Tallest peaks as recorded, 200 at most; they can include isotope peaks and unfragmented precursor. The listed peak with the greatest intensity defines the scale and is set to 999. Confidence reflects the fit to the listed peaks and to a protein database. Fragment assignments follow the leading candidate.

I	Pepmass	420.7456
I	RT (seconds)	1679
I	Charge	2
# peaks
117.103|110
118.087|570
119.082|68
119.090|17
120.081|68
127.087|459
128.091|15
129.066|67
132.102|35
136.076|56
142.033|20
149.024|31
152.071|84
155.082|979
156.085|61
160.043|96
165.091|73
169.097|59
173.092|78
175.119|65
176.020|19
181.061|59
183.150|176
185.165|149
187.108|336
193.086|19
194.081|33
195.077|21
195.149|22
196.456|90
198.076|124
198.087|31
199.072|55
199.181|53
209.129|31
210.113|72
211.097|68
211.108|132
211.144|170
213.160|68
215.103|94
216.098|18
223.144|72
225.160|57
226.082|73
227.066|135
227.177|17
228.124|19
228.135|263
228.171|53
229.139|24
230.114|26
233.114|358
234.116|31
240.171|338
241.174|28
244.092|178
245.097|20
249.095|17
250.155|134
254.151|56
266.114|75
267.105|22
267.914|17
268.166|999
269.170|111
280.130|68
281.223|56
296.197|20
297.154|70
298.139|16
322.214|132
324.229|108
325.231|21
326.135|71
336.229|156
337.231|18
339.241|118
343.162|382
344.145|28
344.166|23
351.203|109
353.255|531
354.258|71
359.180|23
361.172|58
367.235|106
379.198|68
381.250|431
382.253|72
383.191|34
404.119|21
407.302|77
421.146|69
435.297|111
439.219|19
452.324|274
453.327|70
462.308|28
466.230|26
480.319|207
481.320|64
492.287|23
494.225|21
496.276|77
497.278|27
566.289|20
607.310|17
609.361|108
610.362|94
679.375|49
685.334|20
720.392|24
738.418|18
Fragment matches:
118.087	y1
233.114	y2
361.172	y3
155.082	b2
268.166	b3
381.250	b4
480.319	b5
215.103	y2-H2O
343.162	y3-H2O
344.145	y3-NH3
250.155	b3-H2O
462.308	b5-H2O
127.087	a2
240.171	a3
353.255	a4
452.324	a5
183.150	int PL-CO
185.165	int LV-CO
199.181	int LL-CO
211.144	int PL
213.160	int LV
216.098	int QD-CO
227.177	int LL
228.135	int VQ
244.092	int QD
324.229	int PLL
119.090	y1 iso1
128.091	a2 iso1
156.085	b2 iso1
229.139	int VQ iso1
234.116	y2 iso1
241.174	a3 iso1
245.097	int QD iso1
269.170	b3 iso1
325.231	int PLL iso1
344.166	y3-H2O iso1
354.258	a4 iso1
382.253	b4 iso1
453.327	a5 iso1
481.320	b5 iso1
Candidate sequences: {"GPLLVQDV": 0.98}
PTMs: none | Elemental formula: C38H65N9O12 | Precursor error: +1.6 ppm | Share of listed intensity explained: 63% | Bond coverage: 6 of 7 | Specificity: one end was not made by the enzyme | Order not fixed by the main ion series: G1-P2

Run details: The sample comes from Homo sapiens. Sample conditions: material: sputum. Protease for the digest: trypsin. The spectra were recorded on Q Exactive HF.